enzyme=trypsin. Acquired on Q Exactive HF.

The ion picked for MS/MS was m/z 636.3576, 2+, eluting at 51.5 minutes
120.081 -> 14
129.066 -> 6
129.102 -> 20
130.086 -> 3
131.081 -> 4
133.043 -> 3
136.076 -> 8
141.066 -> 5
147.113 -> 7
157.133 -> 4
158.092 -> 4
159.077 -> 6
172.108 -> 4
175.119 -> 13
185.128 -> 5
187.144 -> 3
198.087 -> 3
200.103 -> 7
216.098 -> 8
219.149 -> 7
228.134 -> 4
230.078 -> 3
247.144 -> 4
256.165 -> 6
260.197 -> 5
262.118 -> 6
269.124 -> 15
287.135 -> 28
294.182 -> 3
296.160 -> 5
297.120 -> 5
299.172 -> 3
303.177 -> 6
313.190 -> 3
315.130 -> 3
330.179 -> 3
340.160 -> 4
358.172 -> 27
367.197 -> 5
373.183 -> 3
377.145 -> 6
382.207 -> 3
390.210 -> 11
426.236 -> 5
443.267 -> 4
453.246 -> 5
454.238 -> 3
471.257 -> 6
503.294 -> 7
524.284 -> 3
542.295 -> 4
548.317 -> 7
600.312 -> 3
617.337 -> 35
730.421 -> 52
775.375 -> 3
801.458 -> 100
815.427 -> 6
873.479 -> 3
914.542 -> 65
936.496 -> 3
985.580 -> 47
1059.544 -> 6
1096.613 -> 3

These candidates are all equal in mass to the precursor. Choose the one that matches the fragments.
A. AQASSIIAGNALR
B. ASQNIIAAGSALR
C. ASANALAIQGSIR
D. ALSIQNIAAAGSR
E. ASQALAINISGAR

Option: E; peptide: ASQALAINISGAR. For the b and y ions, the match counts are 4 for A, 5 for B, 2 for C, 3 for D and 14 for E.

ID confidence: very strong, 99%
Annotated peaks:
* 129.066 = int GA
* 131.081 = a2
* 141.066 = b2-H2O
* 157.133 = int AL-CO
* 158.092 = y1-NH3
* 159.077 = b2
* 172.108 = int QA-CO
* 175.119 = y1
* 185.128 = int AL
* 198.087 = int SQ-H2O
* 200.103 = int QA
* 216.098 = int SQ
* 228.134 = int IN
* 256.165 = int ALA
* 269.124 = b3-H2O
* 287.135 = b3
* 299.172 = int AIN
* 303.177 = y3
* 313.190 = int QAL
* 330.179 = a4
* 340.160 = b4-H2O
* 358.172 = b4
* 373.183 = y4-NH3
* 390.210 = y4
* 453.246 = b5-H2O
* 471.257 = b5
* 503.294 = y5
* 524.284 = b6-H2O
* 542.295 = b6
* 548.317 = y11-H2O++
* 600.312 = y6-NH3
* 617.337 = y6
* 730.421 = y7
* 801.458 = y8
* 914.542 = y9
* 985.580 = y10
* 1096.613 = y11-NH3